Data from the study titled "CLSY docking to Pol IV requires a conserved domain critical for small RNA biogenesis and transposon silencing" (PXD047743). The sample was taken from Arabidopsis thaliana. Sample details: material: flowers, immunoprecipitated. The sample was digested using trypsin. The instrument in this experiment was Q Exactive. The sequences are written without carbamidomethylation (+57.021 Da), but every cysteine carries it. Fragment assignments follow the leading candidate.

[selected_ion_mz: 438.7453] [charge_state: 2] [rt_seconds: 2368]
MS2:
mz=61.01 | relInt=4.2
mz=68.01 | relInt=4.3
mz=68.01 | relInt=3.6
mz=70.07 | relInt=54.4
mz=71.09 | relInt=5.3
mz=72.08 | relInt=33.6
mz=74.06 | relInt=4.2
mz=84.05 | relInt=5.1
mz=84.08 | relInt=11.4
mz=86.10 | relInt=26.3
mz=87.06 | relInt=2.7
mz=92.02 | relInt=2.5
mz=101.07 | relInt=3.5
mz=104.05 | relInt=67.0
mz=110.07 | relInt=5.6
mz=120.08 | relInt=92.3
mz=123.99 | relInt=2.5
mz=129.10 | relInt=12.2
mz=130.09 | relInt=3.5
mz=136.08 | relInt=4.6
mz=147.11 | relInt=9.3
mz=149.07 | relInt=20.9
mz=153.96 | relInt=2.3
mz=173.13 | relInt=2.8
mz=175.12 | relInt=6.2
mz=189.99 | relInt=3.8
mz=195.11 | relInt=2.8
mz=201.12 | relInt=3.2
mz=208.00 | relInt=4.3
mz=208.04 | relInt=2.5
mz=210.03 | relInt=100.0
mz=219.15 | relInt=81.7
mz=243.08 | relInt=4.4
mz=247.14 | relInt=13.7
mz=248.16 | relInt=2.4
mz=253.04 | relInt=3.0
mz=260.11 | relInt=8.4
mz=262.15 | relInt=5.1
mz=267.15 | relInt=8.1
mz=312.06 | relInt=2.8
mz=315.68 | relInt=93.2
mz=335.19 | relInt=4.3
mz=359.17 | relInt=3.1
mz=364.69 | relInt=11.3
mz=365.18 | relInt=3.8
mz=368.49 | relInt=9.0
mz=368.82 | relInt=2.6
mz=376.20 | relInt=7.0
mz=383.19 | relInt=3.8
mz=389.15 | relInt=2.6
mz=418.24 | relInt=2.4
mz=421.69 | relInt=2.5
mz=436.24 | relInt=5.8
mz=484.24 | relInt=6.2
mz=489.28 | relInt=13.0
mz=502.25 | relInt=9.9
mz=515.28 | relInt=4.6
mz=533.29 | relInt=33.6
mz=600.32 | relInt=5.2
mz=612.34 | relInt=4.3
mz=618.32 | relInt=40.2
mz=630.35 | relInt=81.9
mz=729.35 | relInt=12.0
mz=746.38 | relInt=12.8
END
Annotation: 147.11 y1, 248.16 y2, 335.19 y3, 436.24 y4, 533.29 y5, 267.15 y5(2+), 630.35 y6, 315.68 y6(2+), 247.14 b2, 129.10 y1-H2O, 130.09 y1-NH3, 418.24 y4-H2O, 515.28 y5-H2O, 612.34 y6-H2O, 219.15 a2, 195.11 internal PP, 383.19 internal PPTS, 484.24 internal PPTST, 70.07 P immonium, 72.08 V immonium, 74.06 T immonium, 84.08 K-NH3 immonium, 120.08 F immonium
Putative IDs:
1) FVPPTSTK - 0.99
Chemical formula: C41H65N9O12; Theoretical neutral mass: 875.4753 Da; Explained intensity: 56%; Bonds covered: 6 of 7; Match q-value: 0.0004; Taxon: Arabidopsis thaliana; Observed mass: 875.476 Da; Stretches of unproven order: F1-V2